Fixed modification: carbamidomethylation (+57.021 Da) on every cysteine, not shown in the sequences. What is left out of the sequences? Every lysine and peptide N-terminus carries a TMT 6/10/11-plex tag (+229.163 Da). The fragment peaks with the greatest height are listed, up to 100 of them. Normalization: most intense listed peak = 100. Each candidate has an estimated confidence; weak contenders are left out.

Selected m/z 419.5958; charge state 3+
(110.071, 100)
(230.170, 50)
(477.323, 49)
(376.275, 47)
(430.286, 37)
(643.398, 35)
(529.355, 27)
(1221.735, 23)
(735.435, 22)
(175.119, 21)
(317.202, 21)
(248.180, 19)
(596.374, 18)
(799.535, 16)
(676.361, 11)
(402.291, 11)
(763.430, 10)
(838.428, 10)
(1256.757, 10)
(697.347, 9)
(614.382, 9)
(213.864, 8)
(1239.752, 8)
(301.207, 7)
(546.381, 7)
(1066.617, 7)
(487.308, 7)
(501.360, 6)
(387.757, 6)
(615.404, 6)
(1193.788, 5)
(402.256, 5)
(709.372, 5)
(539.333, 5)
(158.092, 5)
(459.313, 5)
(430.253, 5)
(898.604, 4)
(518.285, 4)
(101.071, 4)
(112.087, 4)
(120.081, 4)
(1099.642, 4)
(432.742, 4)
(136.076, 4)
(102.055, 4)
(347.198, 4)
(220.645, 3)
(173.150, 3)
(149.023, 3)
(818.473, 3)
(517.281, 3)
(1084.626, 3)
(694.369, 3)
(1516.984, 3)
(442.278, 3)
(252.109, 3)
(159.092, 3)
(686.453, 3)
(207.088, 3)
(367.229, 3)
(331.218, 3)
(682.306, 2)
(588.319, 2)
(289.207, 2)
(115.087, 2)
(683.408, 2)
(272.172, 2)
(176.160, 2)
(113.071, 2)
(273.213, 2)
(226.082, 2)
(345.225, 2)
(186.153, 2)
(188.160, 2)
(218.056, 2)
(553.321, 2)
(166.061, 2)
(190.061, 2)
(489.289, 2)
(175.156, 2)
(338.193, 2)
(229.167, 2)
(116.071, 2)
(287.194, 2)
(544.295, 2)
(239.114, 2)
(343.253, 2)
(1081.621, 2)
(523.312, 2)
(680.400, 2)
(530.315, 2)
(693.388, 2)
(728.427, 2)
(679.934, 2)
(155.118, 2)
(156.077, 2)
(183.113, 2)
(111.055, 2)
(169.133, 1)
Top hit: SIVNHTK
Estimated probability: 0.98
Formula: C50[13C]8H99N13[15N]2O15 | Calculated mass: 1255.7654 Da | Precursor error: +0.1 ppm | Intensity explained: 55% | Measured neutral mass: 1255.766 Da | Residues whose order the peaks leave open: none
Interpreted peaks: 110.071: immonium H; 230.170: tag ion; 239.114: internal HT; 252.109: internal NH; 289.207: a1; 317.202: b1; 376.275: y1; 402.291: a2; 430.286: b2; 432.742: b6-NH3²⁺; 459.313: y2-H2O; 477.323: y2; 501.360: a3; 529.355: b3; 596.374: y3-H2O; 614.382: y3; 615.404: a4; 643.398: b4; 728.427: y4; 763.430: b5-NH3

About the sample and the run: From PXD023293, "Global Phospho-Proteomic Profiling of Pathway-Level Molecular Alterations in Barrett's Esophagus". Source organism: Homo sapiens. The protease here was trypsin. Instrument: Q Exactive HF-X. Where isotope peaks gave a fragment's charge, it was converted to its singly charged m/z.